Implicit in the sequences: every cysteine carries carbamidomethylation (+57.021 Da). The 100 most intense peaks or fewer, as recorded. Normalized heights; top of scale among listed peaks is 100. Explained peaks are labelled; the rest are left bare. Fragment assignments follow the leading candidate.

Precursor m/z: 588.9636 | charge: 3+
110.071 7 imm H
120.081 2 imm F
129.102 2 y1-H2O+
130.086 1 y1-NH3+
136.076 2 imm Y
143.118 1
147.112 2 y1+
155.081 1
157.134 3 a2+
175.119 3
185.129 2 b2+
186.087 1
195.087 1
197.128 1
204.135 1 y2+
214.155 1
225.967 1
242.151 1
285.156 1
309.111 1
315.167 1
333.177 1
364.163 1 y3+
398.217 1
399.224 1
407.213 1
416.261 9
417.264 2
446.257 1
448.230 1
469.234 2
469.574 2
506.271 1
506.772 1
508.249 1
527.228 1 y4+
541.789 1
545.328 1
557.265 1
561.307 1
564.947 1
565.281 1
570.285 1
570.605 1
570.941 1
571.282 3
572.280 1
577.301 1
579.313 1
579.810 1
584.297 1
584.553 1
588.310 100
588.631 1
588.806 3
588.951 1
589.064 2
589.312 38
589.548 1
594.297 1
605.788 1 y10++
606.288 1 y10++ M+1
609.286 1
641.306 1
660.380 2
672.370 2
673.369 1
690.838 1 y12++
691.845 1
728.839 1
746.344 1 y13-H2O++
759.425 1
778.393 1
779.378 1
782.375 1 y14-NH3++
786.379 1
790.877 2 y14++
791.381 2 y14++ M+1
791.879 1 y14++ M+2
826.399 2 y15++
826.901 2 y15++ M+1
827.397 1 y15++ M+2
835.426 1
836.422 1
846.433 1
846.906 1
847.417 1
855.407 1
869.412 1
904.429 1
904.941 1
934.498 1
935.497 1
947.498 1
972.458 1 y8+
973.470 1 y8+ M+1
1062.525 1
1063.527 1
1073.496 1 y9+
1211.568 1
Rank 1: IAAEGIHTGQFIYCGK - very high, 99%
PTMs: only the fixed ones
Formula: C79H121N21O23S
Precursor error: +1.4 ppm
Residues whose order the peaks leave open: A3-E4, G5-I6, G9-I12

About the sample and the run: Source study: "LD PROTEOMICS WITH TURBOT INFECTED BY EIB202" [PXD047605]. Source organism: Scophthalmus maximus. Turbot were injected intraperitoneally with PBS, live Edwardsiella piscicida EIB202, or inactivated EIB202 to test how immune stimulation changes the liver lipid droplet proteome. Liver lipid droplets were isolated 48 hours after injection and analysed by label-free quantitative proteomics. Conditions of this sample: material: liver lipid droplets; time: 48 hours post-injection; treatment: PBS injection (control). The proteins had been digested by trypsin. Tandem mass spectra were obtained on Q Exactive HF by means of HCD fragmentation.